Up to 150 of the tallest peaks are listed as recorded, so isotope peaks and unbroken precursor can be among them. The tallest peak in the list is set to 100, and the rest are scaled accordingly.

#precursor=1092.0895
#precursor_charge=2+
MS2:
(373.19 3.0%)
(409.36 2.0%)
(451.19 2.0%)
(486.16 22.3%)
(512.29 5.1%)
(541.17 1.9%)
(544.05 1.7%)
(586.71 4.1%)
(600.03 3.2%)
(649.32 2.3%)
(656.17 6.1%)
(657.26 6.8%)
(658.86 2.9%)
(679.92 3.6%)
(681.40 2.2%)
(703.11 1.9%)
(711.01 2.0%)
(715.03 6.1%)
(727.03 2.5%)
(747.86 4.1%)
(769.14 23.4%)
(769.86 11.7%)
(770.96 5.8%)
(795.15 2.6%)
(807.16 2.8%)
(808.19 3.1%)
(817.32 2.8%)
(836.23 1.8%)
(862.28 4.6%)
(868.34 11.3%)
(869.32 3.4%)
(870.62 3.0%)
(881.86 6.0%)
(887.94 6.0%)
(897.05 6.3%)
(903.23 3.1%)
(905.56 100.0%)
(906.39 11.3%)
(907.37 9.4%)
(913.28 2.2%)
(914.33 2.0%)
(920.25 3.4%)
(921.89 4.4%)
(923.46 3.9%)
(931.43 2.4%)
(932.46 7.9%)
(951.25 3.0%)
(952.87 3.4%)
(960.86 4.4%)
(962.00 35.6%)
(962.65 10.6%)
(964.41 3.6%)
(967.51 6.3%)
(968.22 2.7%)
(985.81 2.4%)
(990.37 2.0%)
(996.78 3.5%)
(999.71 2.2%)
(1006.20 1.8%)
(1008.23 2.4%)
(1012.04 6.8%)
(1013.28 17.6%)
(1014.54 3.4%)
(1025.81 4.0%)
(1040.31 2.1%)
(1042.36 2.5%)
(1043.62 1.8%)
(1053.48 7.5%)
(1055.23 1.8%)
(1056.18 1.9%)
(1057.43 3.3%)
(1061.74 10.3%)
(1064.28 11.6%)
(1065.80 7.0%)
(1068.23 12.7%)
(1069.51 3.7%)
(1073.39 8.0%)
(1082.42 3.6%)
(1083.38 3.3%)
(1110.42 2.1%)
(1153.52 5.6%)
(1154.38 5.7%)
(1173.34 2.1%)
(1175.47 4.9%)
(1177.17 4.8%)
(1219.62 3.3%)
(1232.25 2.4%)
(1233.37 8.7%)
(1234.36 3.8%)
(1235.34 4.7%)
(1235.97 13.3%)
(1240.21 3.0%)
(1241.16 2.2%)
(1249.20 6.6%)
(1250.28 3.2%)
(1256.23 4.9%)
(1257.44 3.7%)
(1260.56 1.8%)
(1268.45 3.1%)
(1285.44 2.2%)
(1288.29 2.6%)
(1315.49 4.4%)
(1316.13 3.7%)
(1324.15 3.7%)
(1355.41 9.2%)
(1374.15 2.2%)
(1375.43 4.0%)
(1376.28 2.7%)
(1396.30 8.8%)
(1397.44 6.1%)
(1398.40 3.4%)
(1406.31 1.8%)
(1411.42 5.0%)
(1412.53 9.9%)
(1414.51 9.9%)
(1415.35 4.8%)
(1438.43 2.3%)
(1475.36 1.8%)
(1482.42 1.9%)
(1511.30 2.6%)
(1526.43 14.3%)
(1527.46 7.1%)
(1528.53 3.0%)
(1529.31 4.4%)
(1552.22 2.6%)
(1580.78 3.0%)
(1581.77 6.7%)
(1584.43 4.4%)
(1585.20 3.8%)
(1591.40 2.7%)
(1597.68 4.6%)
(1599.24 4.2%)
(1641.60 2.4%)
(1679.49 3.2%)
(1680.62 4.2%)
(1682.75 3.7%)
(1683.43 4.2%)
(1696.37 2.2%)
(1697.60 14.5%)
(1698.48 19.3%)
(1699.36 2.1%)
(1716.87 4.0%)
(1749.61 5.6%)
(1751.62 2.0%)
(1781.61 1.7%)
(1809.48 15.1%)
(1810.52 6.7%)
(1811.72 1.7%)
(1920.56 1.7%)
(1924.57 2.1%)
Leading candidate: LFLPDADGNSADVVLGLPTLR
Posterior probability: 99%
Not ruled out: nothing close
Formula: C98H159N25O31
Calculated mass: 2182.1634 Da
Mass error: +0.5 ppm
Share of listed intensity explained: 41%
Bonds covered: 12 of 20
From protein: Aldose 1-epimerase (KP509_35G044900, A0A8T2QEY3)
Residues: 66-86
Species: Ceratopteris richardii
Fragment ions: 486.16 = y4; 656.17 = y6; 657.26 = b6; 769.14 = y7; 868.34 = y8; 869.32 = y8 isotope; 905.56 = y18++; 962.00 = y19++; 967.51 = y9; 1013.28 = b10-NH3; 1064.28 = y10-H2O; 1073.39 = a11; 1082.42 = y10; 1153.52 = y11; 1315.49 = b13; 1396.30 = b14-H2O; 1414.51 = b14; 1415.35 = b14 isotope; 1526.43 = y15; 1584.43 = b16; 1597.68 = y16; 1680.62 = b17-NH3; 1697.60 = b17; 1809.48 = y18; 1810.52 = y18 isotope

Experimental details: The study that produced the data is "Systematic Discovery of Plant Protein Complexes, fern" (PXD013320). The biological material was derived from Ceratopteris richardii. Recorded for this sample: run type: fraction series; material: frond extract; extract: native extract, size exclusion chromatography. Protein digestion was performed with trypsin. These spectra were measured on Orbitrap Fusion. Fragment tolerance: 0.5 m/z.